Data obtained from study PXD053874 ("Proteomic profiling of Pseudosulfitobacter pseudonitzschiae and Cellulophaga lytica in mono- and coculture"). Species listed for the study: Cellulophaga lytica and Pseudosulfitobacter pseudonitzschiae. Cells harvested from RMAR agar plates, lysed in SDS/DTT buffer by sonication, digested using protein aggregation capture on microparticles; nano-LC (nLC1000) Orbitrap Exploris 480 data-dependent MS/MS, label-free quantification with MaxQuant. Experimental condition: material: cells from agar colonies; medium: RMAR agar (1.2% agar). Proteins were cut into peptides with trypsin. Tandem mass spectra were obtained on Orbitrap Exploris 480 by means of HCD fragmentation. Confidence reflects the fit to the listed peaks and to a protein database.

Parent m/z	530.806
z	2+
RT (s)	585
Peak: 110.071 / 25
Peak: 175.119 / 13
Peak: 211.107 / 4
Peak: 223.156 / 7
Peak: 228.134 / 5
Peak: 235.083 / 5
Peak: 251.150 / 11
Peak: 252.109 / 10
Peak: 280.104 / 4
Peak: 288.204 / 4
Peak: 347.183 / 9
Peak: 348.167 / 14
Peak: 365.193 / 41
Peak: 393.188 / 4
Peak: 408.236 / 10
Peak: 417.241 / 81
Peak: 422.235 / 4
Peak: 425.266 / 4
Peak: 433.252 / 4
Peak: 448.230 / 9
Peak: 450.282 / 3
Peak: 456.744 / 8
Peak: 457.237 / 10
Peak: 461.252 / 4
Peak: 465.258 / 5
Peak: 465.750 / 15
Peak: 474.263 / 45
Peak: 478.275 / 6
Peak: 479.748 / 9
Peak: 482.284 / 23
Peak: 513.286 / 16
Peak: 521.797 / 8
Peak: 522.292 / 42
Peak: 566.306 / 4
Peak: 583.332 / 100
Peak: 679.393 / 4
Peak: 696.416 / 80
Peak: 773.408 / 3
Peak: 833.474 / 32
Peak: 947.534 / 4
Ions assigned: 110.07 is imm(H) | 175.12 is y(1)+ | 211.11 is b(2)-NH3+ | 223.16 is internal HL-CO | 228.13 is b(2)+ | 251.15 is internal HL | 252.11 is internal NH | 288.20 is y(2)+ | 347.18 is b(3)-H2O+ | 348.17 is b(3)-NH3+ | 365.19 is b(3)+ | 408.24 is y(3)-NH3+ | 417.24 is y(7)++ | 425.27 is y(3)+ | 450.28 is a(4)+ | 461.25 is b(4)-NH3+ | 465.26 is y(4)-NH3+ | 465.75 is y(8)-NH3++ | 474.26 is y(8)++ | 478.28 is b(4)+ | 482.28 is y(4)+ | 521.80 is precursor-H2O++ | 522.29 is precursor-NH3++ | 566.31 is y(5)-NH3+ | 583.33 is y(5)+ | 679.39 is y(6)-NH3+ | 696.42 is y(6)+ | 773.41 is b(7)+ | 833.47 is y(7)+
Best candidate: INHLTGHLR
Confidence in the match: 99%
Other candidates: none
Molecular formula: C46H77N17O12
Calculated monoisotopic mass: 1059.5938 Da
Share of listed intensity explained: 89%
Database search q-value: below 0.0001
Species: Cellulophaga lytica
Measured neutral mass: 1059.597 Da